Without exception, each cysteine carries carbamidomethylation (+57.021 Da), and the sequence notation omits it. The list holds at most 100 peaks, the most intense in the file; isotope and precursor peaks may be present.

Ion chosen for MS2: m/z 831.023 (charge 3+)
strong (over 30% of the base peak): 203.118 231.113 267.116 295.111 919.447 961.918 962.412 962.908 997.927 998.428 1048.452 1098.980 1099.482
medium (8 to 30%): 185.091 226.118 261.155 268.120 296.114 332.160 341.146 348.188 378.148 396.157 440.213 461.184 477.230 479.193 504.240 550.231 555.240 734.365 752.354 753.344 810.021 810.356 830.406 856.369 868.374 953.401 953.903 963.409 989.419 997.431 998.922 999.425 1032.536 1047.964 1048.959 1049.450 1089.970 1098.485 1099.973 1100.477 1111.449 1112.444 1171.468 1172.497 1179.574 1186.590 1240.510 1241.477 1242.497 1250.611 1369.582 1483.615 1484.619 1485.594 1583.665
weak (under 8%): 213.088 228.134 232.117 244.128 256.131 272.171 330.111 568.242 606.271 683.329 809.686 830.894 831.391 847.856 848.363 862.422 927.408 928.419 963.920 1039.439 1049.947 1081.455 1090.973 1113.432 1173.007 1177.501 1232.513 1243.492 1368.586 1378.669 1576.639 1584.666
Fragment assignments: [(261.155, "y2"), (348.188, "y3"), (477.230, "y4"), (606.271, "y5"), (753.344, "y6"), (868.374, "y7"), (997.431, "y8"), (1112.444, "y9"), (1241.477, "y10"), (1369.582, "y11"), (1484.619, "y12"), (1583.665, "y13"), (856.369, "y14²⁺"), (962.412, "y16²⁺"), (997.927, "y17²⁺"), (1048.452, "y18²⁺"), (1098.980, "y19²⁺"), (1172.497, "y20²⁺"), (295.111, "b2"), (396.157, "b3"), (568.242, "b5"), (244.128, "y2-NH3"), (847.856, "y14-NH3²⁺"), (953.401, "y16-H2O²⁺"), (989.419, "y17-NH3²⁺"), (1039.439, "y18-H2O²⁺"), (1089.970, "y19-H2O²⁺"), (231.113, "b2-CH4SO"), (332.160, "b3-CH4SO"), (378.148, "b3-H2O"), (479.193, "b4-H2O"), (550.231, "b5-H2O"), (267.116, "a2"), (809.686, "prec-CH4SO³⁺"), (185.091, "internal PD-CO"), (213.088, "internal PD"), (228.134, "internal QV"), (341.146, "internal PDQ"), (440.213, "internal PDQV"), (555.240, "internal PDQVD"), (232.117, "b2-CH4SO M+1"), (268.120, "a2 M+1"), (296.114, "b2 M+1"), (810.021, "prec-CH4SO³⁺ M+1"), (810.356, "prec-CH4SO³⁺ M+2"), (848.363, "y14-NH3²⁺ M+1"), (953.903, "y16-H2O²⁺ M+1"), (962.908, "y16²⁺ M+1"), (963.409, "y16²⁺ M+2"), (998.428, "y17²⁺ M+1"), (998.922, "y17²⁺ M+2"), (999.425, "y17²⁺ M+3"), (1048.959, "y18²⁺ M+1"), (1099.482, "y19²⁺ M+1"), (1173.007, "y20²⁺ M+1"), (1584.666, "y13 M+1")]
Top hit: M(ox)FTTAPDQVDKEDEDFQ(deam)ESNK
Match confidence: good, 95%
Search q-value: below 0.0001 | Protein match: Ceruloplasmin (CP, P00450) | Precursor neutral mass: 2490.047 Da | Order not fixed by the main ion series: P6-D7, N20-K21

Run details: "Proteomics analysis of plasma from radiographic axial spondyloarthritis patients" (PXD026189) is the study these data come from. Origin (species): Homo sapiens. Sample conditions: material: depleted plasma; treatment: adalimumab; clinical group: axial spondyloarthritis, responder. Digestion: trypsin. The peptides were measured on Q Exactive HF.